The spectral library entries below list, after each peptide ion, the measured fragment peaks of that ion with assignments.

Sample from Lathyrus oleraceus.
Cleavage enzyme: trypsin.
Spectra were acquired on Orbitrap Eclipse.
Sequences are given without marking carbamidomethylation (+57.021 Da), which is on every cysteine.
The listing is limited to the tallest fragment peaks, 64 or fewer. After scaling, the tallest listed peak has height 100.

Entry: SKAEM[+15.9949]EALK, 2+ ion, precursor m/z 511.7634
    84.044 5 imm. E-H2O
    84.080 19 imm. K-NH3
    86.096 5 imm. L/I
    102.054 4 imm. E
    129.065 2
    129.101 100 y(1)-H2O
    130.086 12 y(1)-NH3
    136.075 2
    147.112 17 y(1)
    157.060 2
    171.112 4
    174.086 2
    197.128 6
    198.124 6 b(2)-H2O
    199.107 3 b(2)-NH3
    215.138 5
    216.134 21 b(2)
    228.134 3
    240.134 2
    258.145 3
    260.197 6 y(2)
    269.161 3 b(3)-H2O
    287.171 4 b(3)
    302.885 6
    304.880 3
    331.233 5 y(3)
    348.122 3 internal AEM[+15.9949]
    398.868 21
    399.853 9
    436.245 3 y(8)-CH4SO++
    459.152 2
    459.734 2 y(8)-NH3++
    460.277 2 y(4)
    468.247 14 y(8)++
    470.756 3
    477.165 3 internal AEM[+15.9949]E
    479.764 22 precursor-CH4SO++
    484.203 2
    495.835 3
    502.760 7 precursor-H2O++
    513.844 2
    543.313 3 y(5)-CH4SO
    548.202 5
    581.297 2
    597.284 2
    602.296 10
    607.312 5 y(5)
    628.298 2
    645.823 2
    657.811 3
    661.285 3
    666.812 3
    672.357 7 y(6)-CH4SO
    692.299 2
    699.329 2 b(7)-CH4SO
    718.345 2 y(6)-H2O
    736.354 12 y(6)
    743.393 35 y(7)-CH4SO
    763.329 6 b(7)
    789.383 2 y(7)-H2O
    807.392 61 y(7)
    812.413 2 b(8)-CH4SO
    848.415 2 a(8)
    876.409 5 b(8)
Est. probability: 99%

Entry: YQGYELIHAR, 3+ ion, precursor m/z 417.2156
    91.054 4
    97.065 4
    101.071 2 imm. Q
    102.055 4 imm. E
    110.071 6 imm. H
    119.049 6
    120.081 21
    121.102 4
    123.080 6
    129.102 15
    130.085 4
    135.081 3
    136.075 100 imm. Y
    147.044 9
    147.112 4
    167.107 3
    169.086 4
    173.091 5
    175.119 15 y(1)
    181.097 16
    192.112 5 y(3)++
    193.097 30 internal GY-CO
    201.124 7
    217.084 4
    221.091 8 internal GY
    229.064 4
    246.157 14 y(2)
    248.653 5 y(4)++
    258.078 4
    292.131 5 b(2)
    293.114 7 internal YE
    304.128 5
    346.973 5
    350.137 5 internal GYE
    360.713 5 y(6)-H2O++
    366.187 4 y(3)-NH3
    382.198 5
    383.216 37 y(3)
    389.079 4
    418.998 5
    461.169 7
    496.302 30 y(4)
    543.274 5
    609.383 20 y(5)
    720.416 4 y(6)-H2O
    738.429 19 y(6)
    746.354 6
    901.489 5 y(7)
    1078.082 4
Est. probability: 99%

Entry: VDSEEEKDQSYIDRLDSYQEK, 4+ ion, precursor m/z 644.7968
    129.102 17 y(1)-H2O
    130.086 8 y(1)-NH3
    136.075 11 imm. Y
    147.113 9 y(1)
    169.097 19
    186.087 5
    187.108 19 a(2)
    189.087 9
    215.103 22 b(2)
    217.082 8
    240.134 8
    241.082 4
    258.145 10 y(2)-H2O
    259.093 5
    276.155 9 y(2)
    314.098 6
    346.124 5 internal SEE
    387.189 5 y(3)-NH3
    519.764 8 y(8)++
    629.975 4 y(15)+++
    633.820 9 y(10)++
    654.308 11 y(5)
    666.986 4
    709.999 14
    710.333 25
    715.350 9 y(11)++
    716.003 5 y(17)+++
    716.338 13
    718.292 4
    753.013 6
    753.346 13
    758.866 13 y(12)++
    759.019 7 y(18)+++
    759.360 25
    760.347 8
    770.356 6
    782.023 5
    782.357 13
    788.026 48 y(19)+++
    788.361 100 y(19)+++ M+1
    814.380 8 y(13)-NH3++
    814.693 4
    817.862 9
    820.365 13
    820.699 32
    822.894 9 y(13)++
    823.396 12 y(13)++ M+1
    826.369 44 y(20)+++
    826.703 92 y(20)+++ M+1
    863.410 4
    871.900 6 y(14)-NH3++
    874.402 7
    880.409 24 y(14)++
    935.938 5 y(15)-NH3++
    936.431 7
    944.456 12 y(15)++
    944.955 19 y(15)++ M+1
    1000.469 5 y(16)-NH3++
    1008.978 8 y(16)++
    1009.477 13 y(16)++ M+1
    1064.991 5 y(17)-NH3++
    1073.496 7 y(17)++
    1073.997 10 y(17)++ M+1
    1089.574 6
Est. probability: 99%